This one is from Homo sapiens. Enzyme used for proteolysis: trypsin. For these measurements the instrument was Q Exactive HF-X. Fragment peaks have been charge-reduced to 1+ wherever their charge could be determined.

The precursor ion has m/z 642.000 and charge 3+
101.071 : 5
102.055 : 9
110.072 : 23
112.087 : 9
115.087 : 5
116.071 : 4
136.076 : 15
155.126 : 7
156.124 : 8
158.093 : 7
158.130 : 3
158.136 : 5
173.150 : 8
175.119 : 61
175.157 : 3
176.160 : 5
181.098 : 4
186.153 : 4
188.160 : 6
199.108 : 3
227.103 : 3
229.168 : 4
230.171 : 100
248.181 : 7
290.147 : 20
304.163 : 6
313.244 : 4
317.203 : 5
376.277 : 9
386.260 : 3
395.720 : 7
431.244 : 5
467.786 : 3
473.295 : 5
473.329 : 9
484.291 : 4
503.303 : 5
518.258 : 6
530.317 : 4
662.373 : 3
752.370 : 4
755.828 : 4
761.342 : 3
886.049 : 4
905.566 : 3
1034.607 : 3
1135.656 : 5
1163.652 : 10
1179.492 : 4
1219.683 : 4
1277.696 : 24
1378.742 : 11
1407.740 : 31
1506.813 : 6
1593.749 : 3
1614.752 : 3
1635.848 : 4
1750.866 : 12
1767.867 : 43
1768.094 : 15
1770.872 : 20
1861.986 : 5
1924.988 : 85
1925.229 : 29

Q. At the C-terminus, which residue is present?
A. Arginine, written R.

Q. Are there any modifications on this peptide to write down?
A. Yes. Modification list: a TMT 6/10/11-plex tag on the N-terminus and a TMT 6/10/11-plex tag on K3.

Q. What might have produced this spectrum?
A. (+229.16)-SAK(+229.16)GMTENEVEDR (prob. 0.99)

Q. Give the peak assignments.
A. y1 +R (175.12), y2 +D (290.15), y4 +VE (518.26), y6 +NE (761.34), y10 (1179.49), b1 +(+229.16)-S (317.20), b6 (1034.61), b7 +E (1163.65), b8 +N (1277.70), y1-NH3 (158.09), a7 (1135.66), E immonium (102.06), R-NH3 immonium (112.09), intact tag (230.17)